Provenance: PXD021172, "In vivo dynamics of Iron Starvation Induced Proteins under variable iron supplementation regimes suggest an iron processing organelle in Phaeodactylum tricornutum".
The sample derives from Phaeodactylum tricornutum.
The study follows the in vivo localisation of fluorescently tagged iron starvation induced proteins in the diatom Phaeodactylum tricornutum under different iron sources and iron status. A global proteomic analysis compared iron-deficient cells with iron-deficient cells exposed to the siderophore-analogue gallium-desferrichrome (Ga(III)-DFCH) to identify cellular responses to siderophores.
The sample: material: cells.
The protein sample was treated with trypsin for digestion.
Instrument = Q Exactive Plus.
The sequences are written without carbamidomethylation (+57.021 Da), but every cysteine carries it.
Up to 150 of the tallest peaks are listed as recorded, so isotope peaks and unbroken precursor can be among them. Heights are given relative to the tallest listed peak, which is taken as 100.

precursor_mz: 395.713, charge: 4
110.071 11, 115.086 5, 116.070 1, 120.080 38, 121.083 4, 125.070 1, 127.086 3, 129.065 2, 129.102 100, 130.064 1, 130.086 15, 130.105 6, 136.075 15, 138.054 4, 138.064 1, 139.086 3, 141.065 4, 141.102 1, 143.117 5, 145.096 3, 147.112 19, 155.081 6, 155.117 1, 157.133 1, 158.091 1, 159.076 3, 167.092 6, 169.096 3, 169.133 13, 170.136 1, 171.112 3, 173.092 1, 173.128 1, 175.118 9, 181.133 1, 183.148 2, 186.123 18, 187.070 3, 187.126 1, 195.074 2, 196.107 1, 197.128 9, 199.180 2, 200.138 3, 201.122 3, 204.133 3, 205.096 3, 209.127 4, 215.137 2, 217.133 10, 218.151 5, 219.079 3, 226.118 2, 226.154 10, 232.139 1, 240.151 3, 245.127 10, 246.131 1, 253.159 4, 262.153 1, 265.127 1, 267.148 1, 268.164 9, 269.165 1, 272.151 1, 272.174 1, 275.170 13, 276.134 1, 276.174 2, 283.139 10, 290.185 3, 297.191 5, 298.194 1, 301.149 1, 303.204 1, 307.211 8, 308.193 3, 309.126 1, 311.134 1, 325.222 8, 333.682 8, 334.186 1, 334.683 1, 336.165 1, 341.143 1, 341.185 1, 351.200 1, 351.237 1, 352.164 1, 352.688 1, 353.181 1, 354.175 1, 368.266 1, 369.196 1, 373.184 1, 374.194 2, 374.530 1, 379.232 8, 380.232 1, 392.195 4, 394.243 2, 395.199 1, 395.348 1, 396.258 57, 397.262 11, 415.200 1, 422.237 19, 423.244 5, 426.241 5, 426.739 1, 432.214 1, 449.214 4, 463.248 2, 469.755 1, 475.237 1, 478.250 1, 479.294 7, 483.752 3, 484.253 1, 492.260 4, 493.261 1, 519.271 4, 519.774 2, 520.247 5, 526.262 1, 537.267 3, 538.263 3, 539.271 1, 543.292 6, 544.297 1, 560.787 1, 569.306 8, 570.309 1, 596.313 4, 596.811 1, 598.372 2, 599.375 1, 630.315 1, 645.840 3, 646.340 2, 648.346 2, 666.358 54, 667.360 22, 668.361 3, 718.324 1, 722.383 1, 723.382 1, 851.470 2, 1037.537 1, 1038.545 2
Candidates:
1. KPVAM(ox)ADGKPFFGAK (0.99)
Modifications: oxidation on M5
Formula: C73H114N18O19S
Share of listed intensity explained: 56%
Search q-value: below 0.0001
Protein: protochlorophyllide reductase (PTTT1_LOCUS38558, A0A8J9X9Z9)
Organism: Phaeodactylum tricornutum
Peaks accounted for: 120.08 imm(F), 121.08 imm(F) 13C, 129.10 y1-H2O, 130.09 y1-NH3, 130.11 y1-H2O 13C, 147.11 y1, 200.14 y2-H2O, 201.12 y2-NH3, 209.13 b2-NH3, 218.15 y2, 226.15 b2, 268.16 int(PVA), 269.17 int(PVA) 13C, 272.15 b5++, 275.17 y3, 276.13 int(FGA), 276.17 y3 13C, 301.15 int(DGK), 307.21 b3-H2O, 308.19 b3-NH3, 325.22 b3, 333.68 y6++, 334.19 y6++ 13C, 352.16 int(FFG), 379.23 b4-NH3, 380.23 b4-NH3 13C, 392.20 int(PFF), 415.20 int(PVAM(ox)), 422.24 y4, 423.24 y4 13C, 426.24 y8++, 426.74 y8++ 13C, 449.21 int(PFFG), 475.24 y9-NH3++, 479.29 b5-CH4SO, 483.75 y9++, 484.25 y9++ 13C, 519.27 y10++, 519.77 y10++ 13C, 526.26 b5-NH3, 543.29 b5, 544.30 b5 13C, 569.31 y5, 570.31 y5 13C, 596.31 b6-H2O, 666.36 y6, 667.36 y6 13C, 668.36 y6 13C2, 722.38 b8-CH4SO, 723.38 b8-CH4SO 13C, 851.47 y8, 1037.54 y10